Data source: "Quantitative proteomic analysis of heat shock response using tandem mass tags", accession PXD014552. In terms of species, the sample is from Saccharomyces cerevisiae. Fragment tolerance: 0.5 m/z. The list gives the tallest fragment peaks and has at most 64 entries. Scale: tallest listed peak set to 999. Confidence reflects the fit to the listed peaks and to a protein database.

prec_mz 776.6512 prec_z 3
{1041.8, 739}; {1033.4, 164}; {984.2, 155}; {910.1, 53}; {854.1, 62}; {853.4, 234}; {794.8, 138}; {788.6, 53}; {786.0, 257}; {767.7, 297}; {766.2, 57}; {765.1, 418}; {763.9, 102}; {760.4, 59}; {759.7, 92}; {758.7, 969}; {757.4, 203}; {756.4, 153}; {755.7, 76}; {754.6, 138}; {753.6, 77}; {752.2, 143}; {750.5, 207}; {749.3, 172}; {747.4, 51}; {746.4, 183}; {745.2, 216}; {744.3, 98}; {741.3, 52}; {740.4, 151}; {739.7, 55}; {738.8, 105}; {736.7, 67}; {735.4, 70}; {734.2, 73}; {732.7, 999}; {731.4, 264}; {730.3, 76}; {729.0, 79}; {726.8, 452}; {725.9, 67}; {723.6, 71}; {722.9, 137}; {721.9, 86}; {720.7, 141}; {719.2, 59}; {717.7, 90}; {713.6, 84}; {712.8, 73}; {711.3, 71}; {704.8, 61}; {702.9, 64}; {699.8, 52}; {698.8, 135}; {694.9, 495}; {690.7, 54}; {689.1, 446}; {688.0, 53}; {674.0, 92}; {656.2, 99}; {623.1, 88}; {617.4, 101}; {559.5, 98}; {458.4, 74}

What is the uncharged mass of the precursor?
2326.932 Da, i.e. (m/z − 1.00728) × 3.

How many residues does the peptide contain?
Peptide length = 19 residues.

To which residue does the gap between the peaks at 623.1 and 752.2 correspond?
Delta = 129.1; match: glutamate (E) (residue mass 129.0).

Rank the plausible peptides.
[TMT6plex]-ARAASDDSDDNNDENM[Oxidation]DLD, probability 0.99

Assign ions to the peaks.
617.4 b(10)²⁺; 623.1 y(5); 731.4 b(12)²⁺; 752.2 y(6); 853.4 b(14)²⁺; 984.2 b(16)²⁺; 1041.8 b(17)²⁺

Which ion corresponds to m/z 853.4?
The ion at m/z 853.4 is b(14)²⁺, corresponding to the first 14 residues (ARAASDDSDDNNDE), charge 2+.

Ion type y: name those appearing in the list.
y5 and y6.